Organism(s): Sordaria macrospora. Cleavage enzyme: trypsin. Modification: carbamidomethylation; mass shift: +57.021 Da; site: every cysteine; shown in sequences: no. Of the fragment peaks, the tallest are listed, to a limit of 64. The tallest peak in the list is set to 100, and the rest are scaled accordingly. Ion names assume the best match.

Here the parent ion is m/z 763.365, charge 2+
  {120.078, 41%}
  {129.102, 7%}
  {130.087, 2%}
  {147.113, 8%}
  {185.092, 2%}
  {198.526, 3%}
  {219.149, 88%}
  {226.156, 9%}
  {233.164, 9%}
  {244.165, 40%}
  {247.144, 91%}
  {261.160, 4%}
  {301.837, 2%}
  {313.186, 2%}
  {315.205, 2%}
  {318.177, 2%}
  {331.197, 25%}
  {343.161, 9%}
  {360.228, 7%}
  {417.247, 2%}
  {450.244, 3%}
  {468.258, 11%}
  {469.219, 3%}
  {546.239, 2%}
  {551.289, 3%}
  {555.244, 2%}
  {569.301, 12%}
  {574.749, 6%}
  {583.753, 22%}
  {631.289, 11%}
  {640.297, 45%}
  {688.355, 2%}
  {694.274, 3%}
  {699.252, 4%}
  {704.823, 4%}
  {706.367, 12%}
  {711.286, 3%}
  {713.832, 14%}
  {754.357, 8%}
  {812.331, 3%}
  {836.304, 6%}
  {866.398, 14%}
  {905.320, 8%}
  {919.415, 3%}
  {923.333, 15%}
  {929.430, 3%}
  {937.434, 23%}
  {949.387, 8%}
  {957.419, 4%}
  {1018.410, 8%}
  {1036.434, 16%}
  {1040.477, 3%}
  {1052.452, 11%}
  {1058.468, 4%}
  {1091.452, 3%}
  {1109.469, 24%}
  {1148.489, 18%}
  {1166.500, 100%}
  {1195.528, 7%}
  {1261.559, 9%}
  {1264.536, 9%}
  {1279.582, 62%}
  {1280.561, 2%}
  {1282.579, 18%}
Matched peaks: 120.078 is imm F, 129.102 is y1-18, 130.087 is y1-17, 147.113 is y1, 185.092 is internal-SP, 219.149 is a2, 226.156 is y2-18, 233.164 is internal-FL-28, 244.165 is y2, 247.144 is b2, 261.160 is internal-FL, 313.186 is y3-18, 331.197 is y3, 343.161 is internal-LGGD, 360.228 is b3, 417.247 is b4, 450.244 is y4-18, 468.258 is y4, 469.219 is y8^2, 546.239 is y10-18^2, 551.289 is y5-18, 555.244 is y10^2, 569.301 is y5, 574.749 is y11-18^2, 583.753 is y11^2, 631.289 is y12-18^2, 640.297 is y12^2, 688.355 is y6-18, 704.823 is y13-18^2, 706.367 is y6, 713.832 is y13^2, 754.357 is prec-18^2, 866.398 is y7, 919.415 is y8-18, 929.430 is a9, 937.434 is y8, 957.419 is b9, 1040.477 is b10-18, 1052.452 is y9, 1058.468 is b10, 1091.452 is y10-18, 1109.469 is y10, 1148.489 is y11-18, 1166.500 is y11, 1195.528 is b11, 1261.559 is y12-18, 1264.536 is b12-18, 1279.582 is y12, 1282.579 is b12
ID: VFLGGDACHTHSPK [99%]
Cleavages seen: 13 of 13 | From protein: Phenol 2-monooxygenase (SMACR_06784, A0A8S8ZNQ0) | Position in protein: 307-320 | Stretches of unproven order: none